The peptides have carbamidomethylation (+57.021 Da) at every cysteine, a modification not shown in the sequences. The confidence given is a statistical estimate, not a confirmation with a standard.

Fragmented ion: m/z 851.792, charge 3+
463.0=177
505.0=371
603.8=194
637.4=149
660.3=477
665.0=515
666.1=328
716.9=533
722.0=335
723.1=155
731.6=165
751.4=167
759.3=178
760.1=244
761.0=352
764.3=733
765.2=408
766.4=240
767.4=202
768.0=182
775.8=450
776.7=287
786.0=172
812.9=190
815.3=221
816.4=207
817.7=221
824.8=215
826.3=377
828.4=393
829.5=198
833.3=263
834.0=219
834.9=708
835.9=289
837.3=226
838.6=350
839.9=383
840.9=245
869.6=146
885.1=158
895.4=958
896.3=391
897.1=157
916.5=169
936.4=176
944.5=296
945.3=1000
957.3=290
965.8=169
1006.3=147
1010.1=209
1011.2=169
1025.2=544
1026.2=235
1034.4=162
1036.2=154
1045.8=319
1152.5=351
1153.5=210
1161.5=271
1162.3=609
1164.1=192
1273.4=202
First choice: VLLISAGASHSVALLSGNVVCSWGR
Confidence in the match: strong
Close rivals: none
PTMs: only the fixed ones | Elemental formula: C112H185N33O33S | Bond coverage: 9 of 24 | Order taken from the database: V1-S11, V12-A13, G17-V19, S22-W23, G24-R25
Labelled peaks:
505.0 → y4
665.0 → y5
764.3 → y6
1034.4 → y9
759.3 → y14^2
1036.2 → b11
603.8 → b13^2
660.3 → b14^2
716.9 → b15^2
895.4 → b19^2
945.3 → b20^2
1025.2 → b21^2
1161.5 → b23^2
765.2 → y6+i

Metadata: Protein cleavage by trypsin. Fragmentation used: CID. Fragment masses are of low resolution, good to about 0.5 m/z.